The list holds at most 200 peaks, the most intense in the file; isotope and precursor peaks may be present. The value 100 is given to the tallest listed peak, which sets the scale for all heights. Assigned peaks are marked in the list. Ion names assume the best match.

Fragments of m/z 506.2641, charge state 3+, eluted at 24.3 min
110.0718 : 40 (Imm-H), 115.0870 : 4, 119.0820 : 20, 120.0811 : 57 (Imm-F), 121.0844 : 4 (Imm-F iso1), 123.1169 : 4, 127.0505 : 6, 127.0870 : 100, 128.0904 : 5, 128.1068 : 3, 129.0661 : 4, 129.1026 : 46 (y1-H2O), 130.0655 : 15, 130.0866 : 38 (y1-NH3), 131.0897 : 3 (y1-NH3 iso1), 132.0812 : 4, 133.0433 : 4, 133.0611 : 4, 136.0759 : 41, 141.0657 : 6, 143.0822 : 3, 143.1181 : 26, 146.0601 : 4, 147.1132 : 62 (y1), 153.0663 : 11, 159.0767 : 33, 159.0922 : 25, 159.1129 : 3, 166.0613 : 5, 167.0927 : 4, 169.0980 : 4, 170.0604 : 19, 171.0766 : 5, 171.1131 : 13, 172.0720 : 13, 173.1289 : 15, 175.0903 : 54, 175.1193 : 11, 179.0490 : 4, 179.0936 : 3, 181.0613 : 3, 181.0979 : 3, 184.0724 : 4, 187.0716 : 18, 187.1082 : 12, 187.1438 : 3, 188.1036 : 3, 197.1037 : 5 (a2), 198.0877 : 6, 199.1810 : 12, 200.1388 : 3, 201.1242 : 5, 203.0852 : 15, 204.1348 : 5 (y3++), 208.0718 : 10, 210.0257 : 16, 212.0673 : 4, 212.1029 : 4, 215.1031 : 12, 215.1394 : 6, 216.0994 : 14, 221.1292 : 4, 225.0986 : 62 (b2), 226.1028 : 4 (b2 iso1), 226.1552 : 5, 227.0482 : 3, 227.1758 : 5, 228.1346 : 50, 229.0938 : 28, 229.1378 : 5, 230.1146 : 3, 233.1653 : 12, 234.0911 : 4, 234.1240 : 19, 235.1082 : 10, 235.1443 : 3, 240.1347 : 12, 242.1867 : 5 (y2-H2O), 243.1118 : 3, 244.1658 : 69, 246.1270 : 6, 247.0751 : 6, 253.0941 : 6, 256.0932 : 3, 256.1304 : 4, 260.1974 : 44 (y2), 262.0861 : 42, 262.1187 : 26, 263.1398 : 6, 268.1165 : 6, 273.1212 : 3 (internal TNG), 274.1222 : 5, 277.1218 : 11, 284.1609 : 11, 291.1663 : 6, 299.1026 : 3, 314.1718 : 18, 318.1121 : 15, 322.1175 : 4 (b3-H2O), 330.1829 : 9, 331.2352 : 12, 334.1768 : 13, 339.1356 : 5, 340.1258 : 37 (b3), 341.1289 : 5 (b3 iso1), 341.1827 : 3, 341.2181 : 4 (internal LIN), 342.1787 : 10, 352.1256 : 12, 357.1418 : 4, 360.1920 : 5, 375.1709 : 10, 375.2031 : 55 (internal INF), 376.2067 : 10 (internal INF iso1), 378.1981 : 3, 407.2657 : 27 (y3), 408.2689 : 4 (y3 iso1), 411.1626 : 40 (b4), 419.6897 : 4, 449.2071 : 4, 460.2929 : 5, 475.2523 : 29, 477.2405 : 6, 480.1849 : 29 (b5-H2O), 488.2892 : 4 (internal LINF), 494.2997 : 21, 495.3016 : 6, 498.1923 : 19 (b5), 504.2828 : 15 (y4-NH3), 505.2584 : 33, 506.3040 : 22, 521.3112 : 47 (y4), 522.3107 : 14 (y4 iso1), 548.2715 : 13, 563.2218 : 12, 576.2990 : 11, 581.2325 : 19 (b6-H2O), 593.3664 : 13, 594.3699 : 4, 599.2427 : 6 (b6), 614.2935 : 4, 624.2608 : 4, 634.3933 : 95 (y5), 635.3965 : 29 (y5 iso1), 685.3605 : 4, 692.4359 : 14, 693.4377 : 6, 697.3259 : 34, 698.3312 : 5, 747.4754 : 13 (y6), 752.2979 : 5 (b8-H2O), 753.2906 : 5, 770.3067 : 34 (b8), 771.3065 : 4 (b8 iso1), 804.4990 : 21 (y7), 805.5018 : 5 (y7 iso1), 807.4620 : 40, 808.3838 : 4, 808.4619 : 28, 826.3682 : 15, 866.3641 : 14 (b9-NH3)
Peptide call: SHDASTNGLINFIK
Certainty: 0.99
Molecular formula: C66H105N19O22
Calculated mass: 1515.7682 Da
Mass error: +1.5 ppm
Share of listed intensity explained: 39%
Bonds covered: 12 of 13
Residues the ladder does not order: S1-H2

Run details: organism=Homo sapiens. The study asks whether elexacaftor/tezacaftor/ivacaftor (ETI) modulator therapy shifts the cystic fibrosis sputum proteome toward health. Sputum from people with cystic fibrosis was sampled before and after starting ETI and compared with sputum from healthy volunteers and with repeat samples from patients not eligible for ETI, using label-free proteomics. Recorded for this sample: material: sputum. Proteolysis: trypsin. The mass spectrometer was Q Exactive HF.